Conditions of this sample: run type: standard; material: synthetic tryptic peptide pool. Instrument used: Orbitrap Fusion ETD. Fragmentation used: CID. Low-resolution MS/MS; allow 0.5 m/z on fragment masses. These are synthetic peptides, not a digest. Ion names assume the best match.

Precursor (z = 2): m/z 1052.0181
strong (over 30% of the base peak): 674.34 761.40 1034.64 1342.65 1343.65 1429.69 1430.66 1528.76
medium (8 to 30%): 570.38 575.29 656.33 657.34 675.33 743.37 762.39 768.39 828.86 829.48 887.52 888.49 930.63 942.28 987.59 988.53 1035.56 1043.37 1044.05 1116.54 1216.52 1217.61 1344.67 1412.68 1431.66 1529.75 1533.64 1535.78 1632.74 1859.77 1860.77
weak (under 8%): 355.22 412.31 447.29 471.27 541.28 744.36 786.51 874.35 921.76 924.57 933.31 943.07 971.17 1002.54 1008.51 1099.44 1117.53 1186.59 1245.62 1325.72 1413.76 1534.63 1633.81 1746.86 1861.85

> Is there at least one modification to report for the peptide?
No, there is none to report.

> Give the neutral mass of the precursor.
From (m/z − 1.00728) × 2 we get 2102.022 Da.

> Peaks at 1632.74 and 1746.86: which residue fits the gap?
The residue matching the gap of 114.12 is asparagine (N), residue mass 114.04.

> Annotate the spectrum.
y4 = 471.27 | y5 +V = 570.38 | y7 +SE = 786.51 | y8 +T = 887.52 | y9 +D = 1002.54 | y10 +N = 1116.54 | y11 +E = 1245.62 | y12 +P = 1342.65 | y13 +S = 1429.69 | y14 +V = 1528.76 | y15(2+) +K = 828.86 | y17(2+) +PE = 942.28 | b4 = 447.29 | b5 +K = 575.29 | b6 +V = 674.34 | b7 +S = 761.40 | b9 +PE = 987.59 | b11 +ND = 1216.52 | b14 +TSE = 1533.64 | b15 +V = 1632.74 | b16 +N = 1746.86 | b17 +L = 1859.77 | b17(2+) = 930.63 | y7-18 = 768.39 | y10-17 = 1099.44 | y12-17 = 1325.72 | y13-17 = 1412.68 | b6-18 = 656.33 | b7-18 = 743.37 | b6 13C = 675.33 | b7 13C = 762.39 | y8 13C = 888.49 | y10 13C = 1117.53 | b11 13C = 1217.61 | y12 13C = 1343.65 | y13-17 13C = 1413.76 | y13 13C = 1430.66 | y14 13C = 1529.75 | b14 13C = 1534.63 | b15 13C = 1633.81 | b17 13C = 1860.77

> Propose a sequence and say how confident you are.
YGPEKVSPENDTSEVNLPK
Assignment confidence: confident

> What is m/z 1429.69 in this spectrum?
m/z 1429.69 represents y13, namely the last 13 residues (SPENDTSEVNLPK), charge 1+.